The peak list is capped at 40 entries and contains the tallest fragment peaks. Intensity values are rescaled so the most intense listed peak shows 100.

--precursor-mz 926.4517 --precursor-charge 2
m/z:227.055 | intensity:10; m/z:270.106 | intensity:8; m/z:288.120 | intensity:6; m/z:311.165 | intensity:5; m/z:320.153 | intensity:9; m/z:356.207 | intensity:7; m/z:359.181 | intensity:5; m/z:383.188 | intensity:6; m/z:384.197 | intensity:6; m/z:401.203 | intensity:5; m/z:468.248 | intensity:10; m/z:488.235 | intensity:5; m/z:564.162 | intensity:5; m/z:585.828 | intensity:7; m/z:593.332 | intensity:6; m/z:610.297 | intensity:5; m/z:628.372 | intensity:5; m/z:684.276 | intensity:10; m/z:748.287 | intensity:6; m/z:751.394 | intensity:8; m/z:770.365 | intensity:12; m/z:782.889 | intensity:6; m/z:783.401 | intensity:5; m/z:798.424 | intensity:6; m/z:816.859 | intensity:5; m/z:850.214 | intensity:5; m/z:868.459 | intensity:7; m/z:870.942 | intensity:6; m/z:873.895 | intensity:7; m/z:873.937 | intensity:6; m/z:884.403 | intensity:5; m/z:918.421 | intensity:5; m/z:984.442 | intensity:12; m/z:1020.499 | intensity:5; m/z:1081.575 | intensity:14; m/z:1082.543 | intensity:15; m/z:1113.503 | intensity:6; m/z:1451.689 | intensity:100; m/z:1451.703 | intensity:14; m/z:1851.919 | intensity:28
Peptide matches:
1. (+57.02)-ETIPLQESTLYTEDR (low)
Peak annotations:
  1113.503 y9
  1451.703 y12
  782.889 y13^2
  288.120 b2
  401.203 b3
  270.106 b2-18
  383.188 b3-18
  593.332 b5-18

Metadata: The sample derives from Mus musculus. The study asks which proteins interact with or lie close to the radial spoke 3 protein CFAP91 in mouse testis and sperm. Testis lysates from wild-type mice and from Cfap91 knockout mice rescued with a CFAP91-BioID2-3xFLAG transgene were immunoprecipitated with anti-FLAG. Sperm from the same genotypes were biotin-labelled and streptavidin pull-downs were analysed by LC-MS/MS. Experimental condition: method: nanoLC-MS/MS, timsTOF Pro. The proteins were cleaved with trypsin.